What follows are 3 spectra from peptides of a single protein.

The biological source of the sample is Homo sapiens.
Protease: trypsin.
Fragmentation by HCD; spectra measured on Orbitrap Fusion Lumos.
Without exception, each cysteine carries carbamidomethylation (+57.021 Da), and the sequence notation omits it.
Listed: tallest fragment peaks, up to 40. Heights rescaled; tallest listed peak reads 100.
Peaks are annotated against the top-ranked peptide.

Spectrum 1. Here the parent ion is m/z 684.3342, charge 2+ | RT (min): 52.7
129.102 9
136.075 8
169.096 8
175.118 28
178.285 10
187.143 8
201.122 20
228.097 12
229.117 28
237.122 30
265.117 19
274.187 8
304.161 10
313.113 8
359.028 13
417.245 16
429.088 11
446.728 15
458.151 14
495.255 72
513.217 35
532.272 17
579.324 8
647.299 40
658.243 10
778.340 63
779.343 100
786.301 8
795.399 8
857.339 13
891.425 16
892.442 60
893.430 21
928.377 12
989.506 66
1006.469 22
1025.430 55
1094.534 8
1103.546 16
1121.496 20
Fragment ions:
175.12: y1
579.32: y5
795.40: y7
892.44: y8
446.73: y8++
989.51: y9
495.26: y9++
1103.55: y10
265.12: b2
237.12: a2
136.08: immonium Y
Sequences that fit:
1. TYNPPTDFSGLR 99%

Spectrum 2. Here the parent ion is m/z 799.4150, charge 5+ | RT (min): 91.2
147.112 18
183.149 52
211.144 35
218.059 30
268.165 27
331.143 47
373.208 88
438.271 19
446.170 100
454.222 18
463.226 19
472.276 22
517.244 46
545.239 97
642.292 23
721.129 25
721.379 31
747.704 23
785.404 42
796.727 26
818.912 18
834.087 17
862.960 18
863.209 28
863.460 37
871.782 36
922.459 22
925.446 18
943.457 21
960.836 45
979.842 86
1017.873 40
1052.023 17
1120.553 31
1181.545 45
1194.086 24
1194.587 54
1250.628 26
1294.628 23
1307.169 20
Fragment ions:
147.11: y1
373.21: y3
472.28: y4
785.40: y7
922.46: y8
1181.55: y11
1294.63: y12
818.91: y15++
1052.02: y19++
1120.55: y20++
1194.09: y21++
1250.63: y22++
834.09: y22+++
1307.17: y23++
871.78: y23+++
960.84: y26+++
979.84: y27+++
218.06: b2
331.14: b3
446.17: b4
545.24: b5
642.29: b6
943.46: b9
925.45: b9-H2O
517.24: a5
183.15: int PL-CO
211.14: int PL
268.17: int LGP
1194.59: y21++ iso1
Sequences that fit:
1. CGLDVPLSTLGPAVIIFHETVHTQLLGSDHPSEVPEK 99%

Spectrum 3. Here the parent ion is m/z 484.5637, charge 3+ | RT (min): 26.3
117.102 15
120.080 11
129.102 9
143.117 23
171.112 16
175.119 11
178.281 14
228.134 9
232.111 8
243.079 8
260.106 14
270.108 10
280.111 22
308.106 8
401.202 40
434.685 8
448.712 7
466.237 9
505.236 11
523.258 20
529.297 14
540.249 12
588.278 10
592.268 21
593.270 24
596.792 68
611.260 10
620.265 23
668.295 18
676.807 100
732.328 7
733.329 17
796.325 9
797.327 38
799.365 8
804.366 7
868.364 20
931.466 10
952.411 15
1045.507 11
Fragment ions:
401.20: y4
529.30: y5
931.47: y8
466.24: y8++
1045.51: y9
523.26: y9++
596.79: y10++
676.81: y11++
260.11: b2
588.28: y10-NH3++
668.30: y11-NH3++
232.11: a2
270.11: int PGD
280.11: int CF-CO
308.11: int CF
120.08: immonium F
Sequences that fit:
1. VCFNCNKKPGDL 99%

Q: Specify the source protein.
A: Zinc finger FYVE domain-containing protein 1 (ZFYVE1, Q9HBF4).

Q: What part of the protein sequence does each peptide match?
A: CGLDVPLSTLGPAVIIFHETVHTQLLGSDHPSEVPEK (302-338), TYNPPTDFSGLR (364-375), VCFNCNKKPGDL (766-777).

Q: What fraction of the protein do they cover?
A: The protein has 777 residues and they cover 61 of them (8%).